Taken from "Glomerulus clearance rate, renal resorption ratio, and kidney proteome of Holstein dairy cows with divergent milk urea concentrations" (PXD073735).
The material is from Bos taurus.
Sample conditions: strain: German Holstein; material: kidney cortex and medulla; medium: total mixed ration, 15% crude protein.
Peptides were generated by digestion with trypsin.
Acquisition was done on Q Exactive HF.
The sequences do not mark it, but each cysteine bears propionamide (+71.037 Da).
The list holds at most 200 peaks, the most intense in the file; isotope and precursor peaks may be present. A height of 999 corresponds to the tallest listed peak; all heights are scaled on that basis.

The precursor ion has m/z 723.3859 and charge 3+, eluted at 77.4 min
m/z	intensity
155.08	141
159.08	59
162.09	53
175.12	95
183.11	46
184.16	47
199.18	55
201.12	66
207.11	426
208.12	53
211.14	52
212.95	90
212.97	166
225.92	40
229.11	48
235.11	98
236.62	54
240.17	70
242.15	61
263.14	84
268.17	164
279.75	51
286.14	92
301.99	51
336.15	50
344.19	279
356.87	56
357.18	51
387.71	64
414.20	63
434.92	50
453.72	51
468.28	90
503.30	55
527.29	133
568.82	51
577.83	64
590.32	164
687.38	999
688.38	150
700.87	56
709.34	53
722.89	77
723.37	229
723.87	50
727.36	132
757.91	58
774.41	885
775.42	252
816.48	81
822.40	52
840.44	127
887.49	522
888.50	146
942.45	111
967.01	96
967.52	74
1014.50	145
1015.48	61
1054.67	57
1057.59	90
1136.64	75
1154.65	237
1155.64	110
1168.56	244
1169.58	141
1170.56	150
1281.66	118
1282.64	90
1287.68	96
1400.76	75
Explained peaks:
y1+ +R	175.12
y4+ +SQL	503.30
y5+ +S	590.32
y6+ +P	687.38
y6++	344.19
y7+ +S	774.41
y7++	387.71
y8+ +L	887.49
y10+ +GL	1057.59
y11+ +P	1154.65
y11++	577.83
b3+ +LGD	286.14
b4+ +A	357.18
b5+ +G	414.20
b6+ +L	527.29
b8+ +AE	727.36
b9+ +L	840.44
b10+ +C	1014.50
b12+ +PG	1168.56
b13+ +L	1281.66
y11-H2O+	1136.64
y11-H2O++	568.82
b8-H2O+	709.34
internal PG	155.08
internal LS-H2O	183.11
internal LS	201.12
internal QL	242.15
internal PGL	268.17
internal PGLLS	468.28
y6+ isotope	688.38
y7+ isotope	775.42
y8+ isotope	888.50
Proposed peptide: LGDAGLAELCPGLLSPSSQLR
Probability: 99%
Modifications: only the fixed ones; Molecular formula: C93H158N26O31S; Theoretical neutral mass: 2167.1307 Da; Mass error: +2.4 ppm; Intensity explained: 63%; Bond coverage: 15 of 20; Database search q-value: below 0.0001; Stretches of unproven order: L1-D3, A7-E8, S18-L20